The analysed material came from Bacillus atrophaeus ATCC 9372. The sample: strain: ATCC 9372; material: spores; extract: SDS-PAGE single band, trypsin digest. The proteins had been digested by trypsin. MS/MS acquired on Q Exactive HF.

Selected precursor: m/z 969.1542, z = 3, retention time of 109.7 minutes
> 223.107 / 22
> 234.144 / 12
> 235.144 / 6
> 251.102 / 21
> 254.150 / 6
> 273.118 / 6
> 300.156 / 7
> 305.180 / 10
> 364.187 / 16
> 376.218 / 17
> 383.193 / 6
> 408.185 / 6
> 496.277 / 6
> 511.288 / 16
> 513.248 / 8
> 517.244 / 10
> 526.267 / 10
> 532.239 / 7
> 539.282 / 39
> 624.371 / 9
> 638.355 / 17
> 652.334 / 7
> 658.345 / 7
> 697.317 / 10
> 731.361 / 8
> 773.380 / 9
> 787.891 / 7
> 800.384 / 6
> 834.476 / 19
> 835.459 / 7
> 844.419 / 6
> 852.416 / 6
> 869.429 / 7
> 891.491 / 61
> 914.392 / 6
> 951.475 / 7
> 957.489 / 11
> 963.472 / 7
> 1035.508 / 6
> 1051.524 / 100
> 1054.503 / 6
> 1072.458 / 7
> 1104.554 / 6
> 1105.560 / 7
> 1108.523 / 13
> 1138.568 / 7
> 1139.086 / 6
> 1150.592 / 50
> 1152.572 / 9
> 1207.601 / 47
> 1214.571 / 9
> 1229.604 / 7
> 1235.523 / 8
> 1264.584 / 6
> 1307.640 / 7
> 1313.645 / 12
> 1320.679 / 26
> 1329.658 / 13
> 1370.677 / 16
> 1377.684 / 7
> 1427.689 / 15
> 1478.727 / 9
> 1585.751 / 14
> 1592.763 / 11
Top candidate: SYLADFKPDAVIGTGGYVC[Carbamidomethyl]GPVVYAASK (confidence 99%)
Modifications: carbamidomethylation on C19 | Monoisotopic mass: 2904.4368 Da | Explained intensity: 73% | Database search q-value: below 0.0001 | Organism: Bacillus atrophaeus | Residues whose order the peaks leave open: S1-Y2, A4-F6, K7-A10, P21-V22, S27-K28
Peak assignments:
* 223.107 = a2
* 234.144 = y2
* 251.102 = b2
* 254.150 = int. GPV
* 273.118 = int. GTGG
* 300.156 = int. LAD
* 305.180 = y3
* 364.187 = b3
* 376.218 = y4
* 383.193 = int. PDAV
* 496.277 = int. PDAVI
* 526.267 = y10(2+)
* 532.239 = b5-H2O
* 539.282 = y5
* 638.355 = y6
* 652.334 = b12-NH3(2+)
* 697.317 = b6
* 731.361 = b14-NH3(2+)
* 787.891 = b16-H2O(2+)
* 834.476 = y8
* 869.429 = b17-H2O(2+)
* 891.491 = y9
* 963.472 = prec-NH3(3+)
* 1051.524 = y10
* 1108.523 = b10
* 1150.592 = y11
* 1207.601 = b11
* 1313.645 = y12
* 1320.679 = b12
* 1370.677 = y13
* 1377.684 = b13
* 1427.689 = y14
* 1478.727 = b14
* 1585.751 = y16